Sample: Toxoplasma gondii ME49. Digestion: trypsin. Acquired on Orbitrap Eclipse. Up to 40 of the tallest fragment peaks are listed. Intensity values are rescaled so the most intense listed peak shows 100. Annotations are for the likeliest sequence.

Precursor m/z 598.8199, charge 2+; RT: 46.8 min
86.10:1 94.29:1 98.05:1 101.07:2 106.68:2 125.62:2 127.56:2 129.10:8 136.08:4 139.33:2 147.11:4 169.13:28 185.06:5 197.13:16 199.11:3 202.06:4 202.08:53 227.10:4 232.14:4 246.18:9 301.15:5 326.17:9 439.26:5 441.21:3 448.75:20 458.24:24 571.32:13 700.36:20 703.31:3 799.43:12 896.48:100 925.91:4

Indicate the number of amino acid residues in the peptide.
Number of residues: 11.

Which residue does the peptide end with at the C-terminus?
Arginine, symbol R.

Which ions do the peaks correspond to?
232.14 -> y(2) +GR; 458.24 -> y(4) +PE; 571.32 -> y(5) +I; 700.36 -> y(6) +E; 799.43 -> y(7) +V; 896.48 -> y(8) +P; 448.75 -> y(8)^2; 202.08 -> b(2) +SN; 301.15 -> b(3) +V; 441.21 -> y(4)-17; 185.06 -> b(2)-17; 169.13 -> int(VP-28); 197.13 -> int(VP); 199.11 -> int(PE-28); 227.10 -> int(PE); 326.17 -> int(PVE); 439.26 -> int(PVEI); 86.10 -> imm. L/I

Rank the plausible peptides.
SNVPVEIPEGR
Reliability: confident
Competing matches: none

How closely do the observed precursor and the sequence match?
+4.6 ppm, based on a calculated m/z of 598.8171.

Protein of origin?
t-SNARE coiled-coil homology domain-containing protein (TGME49_220190, S8GRA9), residues 452 to 462.

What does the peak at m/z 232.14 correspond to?
Peak m/z 232.14 -> y(2): the last 2 residues (GR), charge 1+.

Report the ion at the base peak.
The ion y(8) gives the peak at m/z 896.48; it corresponds to the last 8 residues (PVEIPEGR), charge 1+.